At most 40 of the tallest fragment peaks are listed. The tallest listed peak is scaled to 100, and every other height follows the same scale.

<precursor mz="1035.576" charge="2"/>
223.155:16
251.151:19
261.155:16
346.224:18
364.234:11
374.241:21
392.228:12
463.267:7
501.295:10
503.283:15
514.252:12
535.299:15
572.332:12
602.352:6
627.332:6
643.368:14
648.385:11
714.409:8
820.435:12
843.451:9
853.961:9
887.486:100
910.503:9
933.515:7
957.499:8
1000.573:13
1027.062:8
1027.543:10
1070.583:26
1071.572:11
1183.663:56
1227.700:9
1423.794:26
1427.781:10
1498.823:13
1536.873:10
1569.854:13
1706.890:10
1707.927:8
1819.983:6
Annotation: {"y9": 887.486, "b11": 1183.663, "b10": 1070.583, "y4": 374.241, "b2": 251.151, "b3-H2O": 346.224, "a2": 223.155, "y3": 261.155, "y5": 503.283, "y10": 1000.573, "internal-PSTVE": 514.252, "b3": 364.234, "y17": 1706.890, "y18++": 910.503, "y17++": 853.961, "parent-NH3++": 1027.062, "b9": 957.499, "internal-PSTVEL": 627.332, "y18": 1819.983, "y6": 602.352}
Match: HILRAAADSLIPSTVELGGK plus a sodium ion in place of a proton (+21.982 Da), site not determined
Probability correct: 40%
Neutral mass: 2069.137 Da

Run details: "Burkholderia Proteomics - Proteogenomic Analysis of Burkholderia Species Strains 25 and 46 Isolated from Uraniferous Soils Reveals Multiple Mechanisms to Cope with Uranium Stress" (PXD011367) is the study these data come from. Derived from Burkholderia sp. H5.7(2011). Cell pellets lysed in SDS buffer with freeze-thaw and bead beating; SDS-PAGE lanes cut into four sections, in-gel trypsin digestion; nanoLC C18 60 min gradient, Q Exactive HF data-dependent MS/MS; three technical replicates. The sample: strain: SRS-46; genome: SAMN08567954; material: cells; treatment: untreated (no uranium); dose: 0 µM uranium; time: 1 day; medium: 4 M medium with 0.04% yeast extract. Proteins were proteolysed with trypsin.